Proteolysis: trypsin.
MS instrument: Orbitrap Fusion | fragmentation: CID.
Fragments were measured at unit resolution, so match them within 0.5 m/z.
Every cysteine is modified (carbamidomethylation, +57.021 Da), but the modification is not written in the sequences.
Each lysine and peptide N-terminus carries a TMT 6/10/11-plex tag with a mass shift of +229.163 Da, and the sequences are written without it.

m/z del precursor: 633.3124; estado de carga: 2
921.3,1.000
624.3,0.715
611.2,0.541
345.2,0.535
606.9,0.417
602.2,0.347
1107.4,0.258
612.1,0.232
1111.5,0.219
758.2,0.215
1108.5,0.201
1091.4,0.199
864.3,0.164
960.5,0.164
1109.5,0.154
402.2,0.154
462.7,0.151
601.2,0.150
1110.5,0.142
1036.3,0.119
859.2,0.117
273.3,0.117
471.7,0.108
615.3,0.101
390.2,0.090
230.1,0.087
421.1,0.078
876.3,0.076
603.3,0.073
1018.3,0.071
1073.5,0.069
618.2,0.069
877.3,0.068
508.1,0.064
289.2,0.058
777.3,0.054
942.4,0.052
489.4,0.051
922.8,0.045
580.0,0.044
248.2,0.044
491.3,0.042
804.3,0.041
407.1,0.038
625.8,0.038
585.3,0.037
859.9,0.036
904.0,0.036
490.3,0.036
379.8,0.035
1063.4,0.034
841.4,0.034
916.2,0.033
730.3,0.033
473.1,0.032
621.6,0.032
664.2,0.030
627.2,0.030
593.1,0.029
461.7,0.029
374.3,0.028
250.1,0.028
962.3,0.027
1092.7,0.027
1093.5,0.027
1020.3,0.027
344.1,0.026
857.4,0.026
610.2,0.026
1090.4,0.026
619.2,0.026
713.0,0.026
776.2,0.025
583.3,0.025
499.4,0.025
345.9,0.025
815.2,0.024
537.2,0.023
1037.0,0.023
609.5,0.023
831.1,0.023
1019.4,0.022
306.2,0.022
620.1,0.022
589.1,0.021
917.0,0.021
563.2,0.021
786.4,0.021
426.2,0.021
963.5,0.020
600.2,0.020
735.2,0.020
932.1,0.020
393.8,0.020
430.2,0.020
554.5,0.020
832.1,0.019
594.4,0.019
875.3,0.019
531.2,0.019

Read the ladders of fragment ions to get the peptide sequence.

The precursor m/z of 633.3124 at charge 2+ translates to a neutral mass of 1264.610 Da.

y ladder from the C-terminus, baseline water + proton = 19.018:
y2 306.2: +287.2 = a gap that could be M + R, or T + W
y3 407.1: +100.9 = T
y4 508.1: +101.0 = T
y? 864.3: +356.2 = a gap that this step does not resolve
y? 921.3: +57.0 = G
The last y ion falls 344.3 short of MH+, which corresponds to D with the terminal +229.16

The b ions, taken from the N-terminus, build up from a proton (1.007):
b1 345.2: +344.2 = D with the terminal +229.16
b2 402.2: +57.0 = G
b? 758.2: +356.0 = a gap that this step does not resolve
b? 859.2: +101.0 = T
b? 960.5: +101.3 = T
b? 1091.4: +130.9 = M
From the final b ion to the full peptide (MH+, water subtracted): 156.2 = R

Result: DG[356.0]TTMR, incomplete where a mass is shown.

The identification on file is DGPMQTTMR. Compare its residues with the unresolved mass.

The gap of 356.0 is PMQ, calculated 356.152.
Its calculated mass is 1264.611 Da, and the precursor gives 1264.610.

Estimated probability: 99%
Annotation: y2 306.2, y3 407.1, y4 508.1, y7 864.3, y8 921.3, b1 345.2, b2 402.2, b5 758.2, b6 859.2, b7 960.5, b8 1091.4, y3-NH3 390.2, y5-H2O 618.2, b6-H2O 841.4, b7-H2O 942.4, b8-H2O 1073.5, precursor-H2O²⁺ 624.3